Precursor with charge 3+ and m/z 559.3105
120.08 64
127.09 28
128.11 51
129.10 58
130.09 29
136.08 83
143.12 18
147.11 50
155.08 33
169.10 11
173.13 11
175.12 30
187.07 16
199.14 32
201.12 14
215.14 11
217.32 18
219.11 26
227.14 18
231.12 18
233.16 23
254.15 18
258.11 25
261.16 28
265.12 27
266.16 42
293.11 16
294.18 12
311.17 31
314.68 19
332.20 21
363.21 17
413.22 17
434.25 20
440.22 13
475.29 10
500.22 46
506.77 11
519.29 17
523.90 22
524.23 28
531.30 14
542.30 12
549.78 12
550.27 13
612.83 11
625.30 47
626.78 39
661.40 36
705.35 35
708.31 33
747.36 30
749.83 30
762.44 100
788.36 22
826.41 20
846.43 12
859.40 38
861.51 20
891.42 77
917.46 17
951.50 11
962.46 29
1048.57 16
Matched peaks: y1 +K (147.11), y8 (951.50), y9 +P (1048.57), b3 +KHP (363.21), b4 +A (434.25), b5 +P (531.30), b5^2 (266.16), b6^2 +P (314.68), y1-18 (129.10), y1-17 (130.09), y11-18^2 (612.83), imm(Y) (136.08)
Suggested sequence: KHPAPPPSNYDILVK
Estimated confidence: 0.90
Also possible: nothing close
Chemical formula: C78H122N20O21
Monoisotopic mass: 1674.9093 Da
Precursor mass error: +0.2 ppm
Explained intensity: 21%
Bond coverage: 6 of 14
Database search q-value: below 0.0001
Observed mass: 1674.910 Da

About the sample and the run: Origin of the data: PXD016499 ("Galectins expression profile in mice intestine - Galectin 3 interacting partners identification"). The sample was taken from Mus musculus. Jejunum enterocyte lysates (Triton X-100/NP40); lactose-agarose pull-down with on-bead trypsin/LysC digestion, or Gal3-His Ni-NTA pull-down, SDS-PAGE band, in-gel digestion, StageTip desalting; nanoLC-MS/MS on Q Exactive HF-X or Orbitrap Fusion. The sample: strain: C57BL/6; material: jejunum enterocytes. Protein digestion was performed with trypsin. Peptides were fragmented with HCD.